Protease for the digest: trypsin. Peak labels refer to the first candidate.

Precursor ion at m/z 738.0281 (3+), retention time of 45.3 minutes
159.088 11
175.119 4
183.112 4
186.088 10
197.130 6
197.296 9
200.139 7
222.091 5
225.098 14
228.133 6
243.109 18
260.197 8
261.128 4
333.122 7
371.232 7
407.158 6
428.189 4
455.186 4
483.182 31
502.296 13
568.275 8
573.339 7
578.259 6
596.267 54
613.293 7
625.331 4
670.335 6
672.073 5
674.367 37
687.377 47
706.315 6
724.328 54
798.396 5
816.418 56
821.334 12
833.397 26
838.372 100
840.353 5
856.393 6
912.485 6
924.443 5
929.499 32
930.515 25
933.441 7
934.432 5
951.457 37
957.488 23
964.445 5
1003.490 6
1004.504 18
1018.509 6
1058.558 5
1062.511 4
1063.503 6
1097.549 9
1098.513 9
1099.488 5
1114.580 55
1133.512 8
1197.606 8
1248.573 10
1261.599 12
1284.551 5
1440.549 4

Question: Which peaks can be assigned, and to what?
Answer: int. GQ (186.088), int. NL-CO (200.139), b2+ (225.098), int. NL (228.133), int. QN (243.109), y2+ (260.197), int. LM[+15.9949] (261.128), int. M[+15.9949]GQ (333.122), y3-NH3+ (371.232), int. NANQ (428.189), a4+ (455.186), b4+ (483.182), y4+ (502.296), a5+ (568.275), y5+ (573.339), b10++ (578.259), b5+ (596.267), y6+ (687.377), b6-H2O+ (706.315), b6+ (724.328), y7-H2O+ (798.396), y7+ (816.418), b7-NH3+ (821.334), b7+ (838.372), y8-NH3+ (912.485), y8+ (929.499), b8-H2O+ (933.441), b8-NH3+ (934.432), b8+ (951.457), y10-NH3+ (1097.549), y10+ (1114.580), y11+ (1261.599)

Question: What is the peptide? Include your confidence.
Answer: HSEEIQNLM[+15.9949]GQLENANQIK [99%]

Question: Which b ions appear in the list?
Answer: b2, b4, b5, b6, b7, b8 and b10.

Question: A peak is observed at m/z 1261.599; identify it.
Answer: m/z 1261.599 = y11+; the last 11 residues (MGQLENANQIK), charge 1+.

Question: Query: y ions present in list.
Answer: y2, y4, y5, y6, y7, y8, y10 and y11.

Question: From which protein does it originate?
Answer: Uncharacterized protein (SMACR_03465, A0A8S8ZXP4), residues 942 to 960.